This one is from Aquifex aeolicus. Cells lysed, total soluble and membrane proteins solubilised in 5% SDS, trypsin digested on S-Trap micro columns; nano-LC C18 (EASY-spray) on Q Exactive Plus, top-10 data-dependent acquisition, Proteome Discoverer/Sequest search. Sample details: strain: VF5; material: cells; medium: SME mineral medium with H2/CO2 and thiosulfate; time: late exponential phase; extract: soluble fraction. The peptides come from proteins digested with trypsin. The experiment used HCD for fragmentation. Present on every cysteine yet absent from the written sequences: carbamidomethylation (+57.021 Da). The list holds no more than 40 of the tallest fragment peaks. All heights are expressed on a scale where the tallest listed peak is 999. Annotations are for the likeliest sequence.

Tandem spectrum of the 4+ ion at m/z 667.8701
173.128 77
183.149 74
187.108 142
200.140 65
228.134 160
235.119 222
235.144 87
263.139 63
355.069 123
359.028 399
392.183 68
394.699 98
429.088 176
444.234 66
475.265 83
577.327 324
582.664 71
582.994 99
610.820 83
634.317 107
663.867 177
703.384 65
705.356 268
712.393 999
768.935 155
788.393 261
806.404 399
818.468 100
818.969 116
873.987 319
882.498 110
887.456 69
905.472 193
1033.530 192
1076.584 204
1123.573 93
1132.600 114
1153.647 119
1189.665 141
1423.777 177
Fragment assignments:
712.393: y12++
806.404: b8+
873.987: y15-NH3++
705.356: b7+
788.393: b8-H2O+
235.119: internal PH
1076.584: y9+
905.472: b9+
1033.530: b10+
663.867: y11++
1423.777: y12+
228.134: internal VQ
768.935: y13++
1189.665: y10+
818.969: y14++ iso1
1132.600: b11+
882.498: y15++
634.317: b6+
818.468: y14++
394.699: b8-H2O++
475.265: y12+++
887.456: b9-H2O+
392.183: internal DYL
444.234: b9-H2O++
200.140: internal VQ-CO
703.384: y12-H2O++
Interpretation: KGDYLGATVQVIPHITEEIKESIK [90%]
Modifications: none; Calculated mass: 2667.4483 Da; Protein: CTP synthase (pyrG, O67353); Protein's organism: Aquifex aeolicus; Observed mass: 2667.451 Da; Stretches of unproven order: K1-G6, T16-K24